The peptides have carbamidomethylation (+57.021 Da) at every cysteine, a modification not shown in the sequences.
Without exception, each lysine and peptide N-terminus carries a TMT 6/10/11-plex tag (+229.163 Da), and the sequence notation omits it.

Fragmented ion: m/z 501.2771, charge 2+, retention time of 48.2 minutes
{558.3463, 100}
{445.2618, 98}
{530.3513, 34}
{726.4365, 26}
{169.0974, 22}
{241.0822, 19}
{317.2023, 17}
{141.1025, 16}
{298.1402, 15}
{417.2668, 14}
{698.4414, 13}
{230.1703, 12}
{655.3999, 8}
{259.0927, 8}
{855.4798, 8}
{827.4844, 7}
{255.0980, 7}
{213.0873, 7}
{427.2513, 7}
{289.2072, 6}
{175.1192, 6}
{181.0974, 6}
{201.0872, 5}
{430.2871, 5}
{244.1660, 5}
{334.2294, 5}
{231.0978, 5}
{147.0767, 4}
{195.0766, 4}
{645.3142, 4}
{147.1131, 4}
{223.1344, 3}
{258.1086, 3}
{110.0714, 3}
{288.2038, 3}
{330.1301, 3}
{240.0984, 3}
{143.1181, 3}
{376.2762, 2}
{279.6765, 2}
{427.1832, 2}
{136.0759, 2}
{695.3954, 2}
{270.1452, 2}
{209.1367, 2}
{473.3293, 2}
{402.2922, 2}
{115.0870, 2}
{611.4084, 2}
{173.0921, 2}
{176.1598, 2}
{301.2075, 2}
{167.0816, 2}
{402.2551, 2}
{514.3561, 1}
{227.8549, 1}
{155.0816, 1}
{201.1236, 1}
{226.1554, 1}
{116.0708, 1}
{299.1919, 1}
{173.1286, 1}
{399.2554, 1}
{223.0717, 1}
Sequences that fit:
* QSLPAEQ	possible
* SQLPAEQ	unlikely
Observed mass: 1000.540 Da
Peak annotations (best match):
  147.0767 y1
  445.2618 b2
  558.3463 b3
  655.3999 b4
  726.4365 b5
  855.4798 b6
  258.1086 y2-H2O
  259.0927 y2-NH3
  330.1301 y3-NH3
  427.1832 y4-NH3
  427.2513 b2-H2O
  417.2668 a2
  530.3513 a3
  698.4414 a5
  827.4844 a6
  141.1025 int PA-CO
  169.0974 int PA
  173.0921 int AE-CO
  173.1286 int SL-CO
  201.0872 int AE
  201.1236 int SL
  298.1402 int PAE
  230.1703 whole tag

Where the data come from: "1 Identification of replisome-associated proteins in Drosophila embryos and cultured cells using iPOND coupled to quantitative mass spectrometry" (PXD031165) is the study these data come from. Taxonomy: Drosophila melanogaster. enzyme=trypsin. These are HCD spectra.